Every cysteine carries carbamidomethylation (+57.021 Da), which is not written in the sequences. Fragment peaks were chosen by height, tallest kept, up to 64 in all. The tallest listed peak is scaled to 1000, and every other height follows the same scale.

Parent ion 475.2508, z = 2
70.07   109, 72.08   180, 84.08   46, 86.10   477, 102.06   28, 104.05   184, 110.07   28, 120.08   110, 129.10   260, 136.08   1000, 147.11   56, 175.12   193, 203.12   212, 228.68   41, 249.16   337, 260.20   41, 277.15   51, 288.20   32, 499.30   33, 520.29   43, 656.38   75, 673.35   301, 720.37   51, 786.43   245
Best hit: YLHTM[+15.9949]IR [90%]
Mods: oxidation on M5 | Molecular formula: C42H68N12O11S | Theoretical neutral mass: 948.4851 Da | Explained intensity: 69% | From protein: Lactoylglutathione lyase (CCNA_01375, A0A0H3C7Y0) | Location: 3-9 | Measured neutral mass: 948.487 Da
Marked peaks:
immonium L/I	86.10
immonium M	104.05
immonium H	110.07
immonium Y	136.08
y1	175.12
a2	249.16
b2	277.15
y2	288.20
y5	673.35
y6	786.43

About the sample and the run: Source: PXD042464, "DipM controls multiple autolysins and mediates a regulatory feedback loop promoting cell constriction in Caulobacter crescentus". Origin (species): Caulobacter vibrioides. Experimental condition: strain: NA1000 derivative; material: cells; extract: anti-FLAG co-immunoprecipitation after formaldehyde crosslinking. The enzyme used for digestion was trypsin. For these measurements the instrument was Q Exactive Plus and fragmentation was done by HCD.